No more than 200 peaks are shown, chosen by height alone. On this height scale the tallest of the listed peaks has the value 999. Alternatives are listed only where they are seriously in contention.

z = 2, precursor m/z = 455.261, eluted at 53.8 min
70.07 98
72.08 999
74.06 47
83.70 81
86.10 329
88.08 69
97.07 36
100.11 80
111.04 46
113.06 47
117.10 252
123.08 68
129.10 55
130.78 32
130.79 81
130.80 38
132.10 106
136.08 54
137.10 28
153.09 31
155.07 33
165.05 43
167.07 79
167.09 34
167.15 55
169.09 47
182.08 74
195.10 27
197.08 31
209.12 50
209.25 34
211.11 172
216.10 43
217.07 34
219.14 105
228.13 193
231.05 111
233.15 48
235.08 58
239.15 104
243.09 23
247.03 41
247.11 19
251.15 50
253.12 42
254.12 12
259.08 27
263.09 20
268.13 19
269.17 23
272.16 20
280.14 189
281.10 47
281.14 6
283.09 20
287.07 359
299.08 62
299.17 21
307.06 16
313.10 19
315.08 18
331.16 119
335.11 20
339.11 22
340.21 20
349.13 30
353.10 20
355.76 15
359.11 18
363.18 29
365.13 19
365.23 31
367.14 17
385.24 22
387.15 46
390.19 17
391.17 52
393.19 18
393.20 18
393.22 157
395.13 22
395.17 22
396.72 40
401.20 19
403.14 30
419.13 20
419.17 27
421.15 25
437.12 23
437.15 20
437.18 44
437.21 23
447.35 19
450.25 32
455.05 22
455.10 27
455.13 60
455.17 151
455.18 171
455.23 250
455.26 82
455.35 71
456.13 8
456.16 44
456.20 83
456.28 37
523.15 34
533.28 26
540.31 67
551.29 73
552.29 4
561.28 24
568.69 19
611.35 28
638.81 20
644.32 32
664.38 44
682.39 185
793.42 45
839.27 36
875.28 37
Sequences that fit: {"VQAAHLGTL": "99%"}
Chemical formula: C40H68N12O12
Theoretical neutral mass: 908.5080 Da
Explained intensity: 36%
Bond coverage: 5 of 8
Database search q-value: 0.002
Protein's organism: Homo sapiens
Observed mass: 908.507 Da
Annotation:
  72.08 V immonium
  86.10 L/I immonium
  228.13 b2+
  280.14 internal-AAH
  682.39 y7+
  211.11 b2-NH3+
  393.22 internal-AAHL
  132.10 y1+
  455.26 p++
  540.31 y5+
  233.15 y2+
  74.06 T immonium
  793.42 y8-NH3+
  664.38 y7-H2O+
  396.72 y8-H2O++
  611.35 y6+
  385.24 y4-H2O+
  299.17 b3+
  272.16 y3-H2O+
  281.14 internal-AAH isotope

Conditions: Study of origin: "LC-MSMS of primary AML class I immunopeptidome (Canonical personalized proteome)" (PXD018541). This sample is of Homo sapiens origin. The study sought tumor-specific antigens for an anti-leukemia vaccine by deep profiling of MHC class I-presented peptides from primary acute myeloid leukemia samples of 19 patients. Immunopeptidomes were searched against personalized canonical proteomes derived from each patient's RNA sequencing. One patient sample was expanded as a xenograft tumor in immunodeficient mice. Recorded for this sample: material: leukemic blasts; clinical group: acute myeloid leukemia; extract: MHC class I peptides. No protease was used to prepare these peptides. The peptides were measured on Q Exactive HF.